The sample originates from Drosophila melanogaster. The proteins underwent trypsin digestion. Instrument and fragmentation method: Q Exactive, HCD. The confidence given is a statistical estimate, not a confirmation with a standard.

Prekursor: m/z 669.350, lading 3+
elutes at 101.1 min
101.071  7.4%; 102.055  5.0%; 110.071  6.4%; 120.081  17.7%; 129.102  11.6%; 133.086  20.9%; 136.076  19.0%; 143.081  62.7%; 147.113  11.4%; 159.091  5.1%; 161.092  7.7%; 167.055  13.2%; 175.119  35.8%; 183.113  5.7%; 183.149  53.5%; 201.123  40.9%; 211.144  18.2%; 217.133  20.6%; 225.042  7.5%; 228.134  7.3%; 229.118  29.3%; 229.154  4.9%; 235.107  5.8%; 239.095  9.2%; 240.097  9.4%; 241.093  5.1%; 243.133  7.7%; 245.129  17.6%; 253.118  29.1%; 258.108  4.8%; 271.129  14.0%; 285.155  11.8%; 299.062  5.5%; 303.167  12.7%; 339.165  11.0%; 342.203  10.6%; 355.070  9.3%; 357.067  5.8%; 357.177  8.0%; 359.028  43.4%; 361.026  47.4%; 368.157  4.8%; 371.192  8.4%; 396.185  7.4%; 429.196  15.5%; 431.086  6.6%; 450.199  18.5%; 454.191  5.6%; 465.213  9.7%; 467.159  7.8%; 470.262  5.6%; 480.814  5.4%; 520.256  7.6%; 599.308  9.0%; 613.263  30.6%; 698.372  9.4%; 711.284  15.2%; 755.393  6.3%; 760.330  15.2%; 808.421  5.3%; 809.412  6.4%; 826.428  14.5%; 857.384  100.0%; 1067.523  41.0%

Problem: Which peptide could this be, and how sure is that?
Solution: DLIEQVGAIPLPFYGMDK (99%)

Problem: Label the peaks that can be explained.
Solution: 101.071 is imm Q, 102.055 is imm E, 120.081 is imm F, 129.102 is y1-H2O, 136.076 is imm Y, 147.113 is y1, 201.123 is a2, 228.134 is VGA internal, 229.118 is b2, 285.155 is QVG internal, 339.165 is EQV-H2O internal, 342.203 is b3, 357.177 is EQV internal, 368.157 is FYG internal, 371.192 is IEQ internal, 429.196 is y7++, 450.199 is y4, 465.213 is PFYG internal, 467.159 is YGMD internal, 470.262 is IEQV internal, 599.308 is b5, 613.263 is y5, 698.372 is b6, 711.284 is PFYGMD internal, 755.393 is b7, 760.330 is y6, 808.421 is b8-H2O, 809.412 is b8-NH3, 826.428 is b8, 857.384 is y7, 1067.523 is y9

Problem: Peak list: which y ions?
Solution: y1, y4, y5, y6, y7 and y9.

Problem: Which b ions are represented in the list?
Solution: b2, b3, b5, b6, b7 and b8.

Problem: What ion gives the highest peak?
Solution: The peak at m/z 857.384 comes from y7, that is, the last 7 residues (PFYGMDK), charge 1+.